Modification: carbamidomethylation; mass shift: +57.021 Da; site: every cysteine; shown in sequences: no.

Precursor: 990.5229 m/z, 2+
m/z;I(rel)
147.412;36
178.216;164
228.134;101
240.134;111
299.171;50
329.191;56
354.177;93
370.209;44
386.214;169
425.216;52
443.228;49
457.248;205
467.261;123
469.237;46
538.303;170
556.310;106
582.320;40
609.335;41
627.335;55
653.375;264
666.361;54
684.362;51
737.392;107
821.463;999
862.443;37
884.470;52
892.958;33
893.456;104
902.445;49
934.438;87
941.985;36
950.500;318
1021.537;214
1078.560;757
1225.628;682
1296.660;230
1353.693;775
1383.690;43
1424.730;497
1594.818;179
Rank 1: ASVQGLAGAFGAEPAPVAGPGR
Confidence in the match: 99%
Alternative assignments: none
Chemical formula: C87H138N26O27; Theoretical neutral mass: 1979.0225 Da; Error: +4.4 ppm; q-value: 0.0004; Order not fixed by the main ion series: A1-G5, P14-A15, P20-R22
Interpreted peaks:
329.191  y3
457.248  y5
653.375  y7
821.463  y9
950.500  y10
1021.537  y11
1078.560  y12
1225.628  y13
1296.660  y14
1353.693  y15
443.228  b5
556.310  b6
627.335  b7
684.362  b8
902.445  b10
1424.730  b16
1594.818  b18
240.134  b3-H2O
425.216  b5-H2O
538.303  b6-H2O
609.335  b7-H2O
666.361  b8-H2O
737.392  b9-H2O
884.470  b10-H2O
228.134  int VQ
299.171  int QGL
370.209  int QGLA

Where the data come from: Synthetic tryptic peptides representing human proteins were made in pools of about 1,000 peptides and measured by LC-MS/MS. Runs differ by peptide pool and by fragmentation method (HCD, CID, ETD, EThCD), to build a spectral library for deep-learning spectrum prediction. Experimental condition: run type: standard; material: synthetic tryptic peptide pool. The spectra come from Orbitrap Fusion ETD, and fragmentation was by HCD. Material: synthetic peptides.